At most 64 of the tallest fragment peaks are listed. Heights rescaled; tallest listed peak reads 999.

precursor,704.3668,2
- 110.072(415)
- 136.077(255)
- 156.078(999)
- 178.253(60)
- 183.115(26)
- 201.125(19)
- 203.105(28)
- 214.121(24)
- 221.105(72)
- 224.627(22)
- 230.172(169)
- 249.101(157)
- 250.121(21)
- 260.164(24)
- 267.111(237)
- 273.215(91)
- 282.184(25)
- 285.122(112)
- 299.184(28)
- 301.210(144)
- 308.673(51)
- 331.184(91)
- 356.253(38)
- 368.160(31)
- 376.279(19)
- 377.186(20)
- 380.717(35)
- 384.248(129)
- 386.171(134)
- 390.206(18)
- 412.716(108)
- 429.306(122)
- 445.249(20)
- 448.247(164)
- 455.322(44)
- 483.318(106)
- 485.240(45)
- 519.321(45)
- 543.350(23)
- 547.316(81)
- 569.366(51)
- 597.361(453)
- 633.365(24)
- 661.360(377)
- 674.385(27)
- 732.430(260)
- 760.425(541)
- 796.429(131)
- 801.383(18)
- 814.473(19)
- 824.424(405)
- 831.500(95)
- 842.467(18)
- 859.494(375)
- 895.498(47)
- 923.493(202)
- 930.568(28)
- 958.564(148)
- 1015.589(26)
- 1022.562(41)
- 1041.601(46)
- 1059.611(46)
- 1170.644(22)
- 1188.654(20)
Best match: (tmt)-AM(ox)VNYVVTEH
Conf.: very strong
Mods: a TMT 6/10/11-plex tag on the N-terminus and oxidation on M2
Molecular formula: C59[13C]4H99N14[15N]O19S
Calculated mass: 1406.7067 Da
Matched intensity: 79%
Backbone bonds with an ion: 9 of 9
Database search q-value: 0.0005
Protein's organism: Desulfitobacterium hafniense
Neutral mass: 1406.719 Da
Specificity: one end was not made by the enzyme
Peak identities:
110.07: imm. H
136.08: imm. Y
156.08: y1
183.12: internal VT-H2O
201.13: internal VT
214.12: internal VN
230.17: tag ion
267.11: y2-H2O
273.22: a1
285.12: y2
301.21: b1
368.16: y3-H2O
377.19: internal VNY
384.25: b2-CH4SO
386.17: y3
448.25: b2
483.32: b3-CH4SO
485.24: y4
519.32: a3
547.32: b3
597.36: b4-CH4SO
633.37: a4
661.36: b4
760.43: b5-CH4SO
796.43: a5
824.42: b5
859.49: b6-CH4SO
895.50: a6
923.49: b6
958.56: b7-CH4SO
1022.56: b7
1059.61: b8-CH4SO
1188.65: b9-CH4SO

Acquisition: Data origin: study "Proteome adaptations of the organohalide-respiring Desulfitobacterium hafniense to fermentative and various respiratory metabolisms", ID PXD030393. The sample originates from Desulfitobacterium hafniense DCB-2. Sample details: strain: DCB-2; material: cells; extract: OFF-Gel peptide fraction; fraction: 06. The proteins were cleaved with trypsin. These are HCD spectra acquired on Orbitrap Fusion Lumos.